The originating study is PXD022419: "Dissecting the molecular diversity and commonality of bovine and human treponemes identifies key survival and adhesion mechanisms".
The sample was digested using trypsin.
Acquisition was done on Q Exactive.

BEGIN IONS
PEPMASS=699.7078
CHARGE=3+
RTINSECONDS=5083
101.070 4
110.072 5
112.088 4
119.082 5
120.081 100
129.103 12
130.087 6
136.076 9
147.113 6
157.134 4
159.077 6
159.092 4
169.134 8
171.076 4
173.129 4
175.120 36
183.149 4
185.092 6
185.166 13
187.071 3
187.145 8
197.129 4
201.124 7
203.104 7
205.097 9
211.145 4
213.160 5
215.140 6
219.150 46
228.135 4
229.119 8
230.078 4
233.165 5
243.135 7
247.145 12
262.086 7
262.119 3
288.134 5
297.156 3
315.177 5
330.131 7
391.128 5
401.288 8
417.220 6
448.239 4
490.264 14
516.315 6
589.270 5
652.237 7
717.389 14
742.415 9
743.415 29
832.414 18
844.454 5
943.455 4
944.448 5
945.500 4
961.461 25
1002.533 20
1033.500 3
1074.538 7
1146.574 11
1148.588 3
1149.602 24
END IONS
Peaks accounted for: y1 +K at 147.113, y4 +EAT at 448.239, y9 at 1033.500, y10 +L at 1146.574, b2 +IV at 213.160, y1-H2O at 129.103, y1-NH3 at 130.087, a2 at 185.166
Rank 1: IVDDVVNPVLEVDIEEATK
Match confidence: 90%
Other contenders: -
Mods: none; Chemical formula: C92H153N21O34; Mass error: +6.0 ppm; Explained intensity: 9%; Cleavages seen: 5 of 18; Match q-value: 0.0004; Precursor neutral mass: 2096.102 Da; Order taken from the database: I1-V2, D3-V9, E11-E15, E16-T18